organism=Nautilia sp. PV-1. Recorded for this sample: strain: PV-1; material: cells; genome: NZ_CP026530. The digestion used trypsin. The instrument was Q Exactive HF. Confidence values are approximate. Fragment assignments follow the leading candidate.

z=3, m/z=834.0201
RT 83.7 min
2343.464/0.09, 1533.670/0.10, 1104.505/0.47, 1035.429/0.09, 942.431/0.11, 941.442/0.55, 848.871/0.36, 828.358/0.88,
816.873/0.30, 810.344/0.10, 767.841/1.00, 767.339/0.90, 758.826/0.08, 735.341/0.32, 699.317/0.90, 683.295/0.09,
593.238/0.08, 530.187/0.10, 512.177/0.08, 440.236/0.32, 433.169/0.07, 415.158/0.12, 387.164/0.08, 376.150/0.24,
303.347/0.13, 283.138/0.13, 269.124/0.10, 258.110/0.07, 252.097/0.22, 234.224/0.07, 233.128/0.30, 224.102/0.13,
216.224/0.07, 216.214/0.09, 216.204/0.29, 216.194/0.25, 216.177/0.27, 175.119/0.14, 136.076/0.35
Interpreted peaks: 136.076 (imm(Y)), 175.119 (y(1)), 252.097 (b(3)-NH3), 258.110 (internal AGE), 269.124 (b(3)), 283.138 (internal PAN), 376.150 (internal PYD), 415.158 (b(4)-NH3), 433.169 (internal GPYD), 440.236 (y(3)), 530.187 (b(5)-NH3), 593.238 (internal PANM[Oxidation]Y), 683.295 (y(11)++), 699.317 (y(6)), 735.341 (y(13)-CH4SO++), 758.826 (y(13)-NH3++), 767.339 (y(13)++), 767.841 (y(13)++ iso1), 810.344 (y(7)-H2O), 816.873 (y(14)-CH4SO++), 828.358 (y(7)), 848.871 (y(14)++), 941.442 (y(8)), 1104.505 (y(9)), 1533.670 (y(13))
ID: NGPYDAGEYPANM[Oxidation]YLEGSDQHR
Estimated probability: 90%
Mass error: -0.5 ppm | Share of listed intensity explained: 80% | Order taken from the database: N1-P3, Y4-E8, P10-A11, N12-M13, G17-D19, Q20-H21